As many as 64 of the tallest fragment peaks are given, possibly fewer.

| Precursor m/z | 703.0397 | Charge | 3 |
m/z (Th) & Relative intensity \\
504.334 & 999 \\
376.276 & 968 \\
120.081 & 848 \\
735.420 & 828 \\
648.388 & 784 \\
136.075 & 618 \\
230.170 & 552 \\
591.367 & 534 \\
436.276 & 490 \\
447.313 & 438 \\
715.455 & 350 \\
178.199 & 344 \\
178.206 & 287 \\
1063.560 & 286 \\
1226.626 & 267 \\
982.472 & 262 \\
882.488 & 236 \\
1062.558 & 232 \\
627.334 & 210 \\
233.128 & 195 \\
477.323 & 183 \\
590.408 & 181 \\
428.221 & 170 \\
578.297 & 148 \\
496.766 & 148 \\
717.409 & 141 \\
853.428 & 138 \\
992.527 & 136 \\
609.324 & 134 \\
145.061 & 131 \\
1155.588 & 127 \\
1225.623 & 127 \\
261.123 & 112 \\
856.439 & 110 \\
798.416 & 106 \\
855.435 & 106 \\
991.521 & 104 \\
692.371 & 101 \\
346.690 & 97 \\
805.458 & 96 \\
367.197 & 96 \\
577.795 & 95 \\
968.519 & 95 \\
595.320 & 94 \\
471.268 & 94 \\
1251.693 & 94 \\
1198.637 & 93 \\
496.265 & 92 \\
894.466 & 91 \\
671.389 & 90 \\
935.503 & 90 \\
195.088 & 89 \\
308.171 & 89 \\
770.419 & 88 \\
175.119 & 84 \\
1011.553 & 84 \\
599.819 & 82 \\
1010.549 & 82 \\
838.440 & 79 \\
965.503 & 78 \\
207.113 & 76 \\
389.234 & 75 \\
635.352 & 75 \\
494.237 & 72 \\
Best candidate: YPSLSLHGIEGAFSGSGAK[TMT6plex]
Estimated probability: 99%
Modifications: a TMT 6/10/11-plex tag on K19 | Elemental formula: C92[13C]4H148N23[15N]O29 | Precursor mass error: +1.1 ppm | Explained intensity: 60% | Bond coverage: 13 of 18 | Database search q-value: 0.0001 | Organism: Mus musculus | Precursor neutral mass: 2106.097 Da
Annotation:
m/z 376.276: y1
m/z 447.313: y2
m/z 504.334: y3
m/z 591.367: y4
m/z 648.388: y5
m/z 735.420: y6
m/z 882.488: y7
m/z 1010.549: y9
m/z 261.123: b2
m/z 798.416: b7
m/z 855.435: b8
m/z 428.221: b8^2
m/z 968.519: b9
m/z 577.795: b11^2
m/z 1225.623: b12
m/z 717.409: y6-18
m/z 233.128: a2
m/z 770.419: a7
m/z 145.061: internal-SG
m/z 195.088: internal-HG
m/z 308.171: internal-LHG
m/z 635.352: internal-PSLSLH
m/z 120.081: imm(F)
m/z 136.075: imm(Y)
m/z 230.170: tag ion
m/z 856.439: b8+i
m/z 1011.553: y9+i

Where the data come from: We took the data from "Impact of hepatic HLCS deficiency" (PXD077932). This one is from Mus musculus. enzyme=trypsin. Instrument = Orbitrap Fusion Lumos; fragmentation = HCD.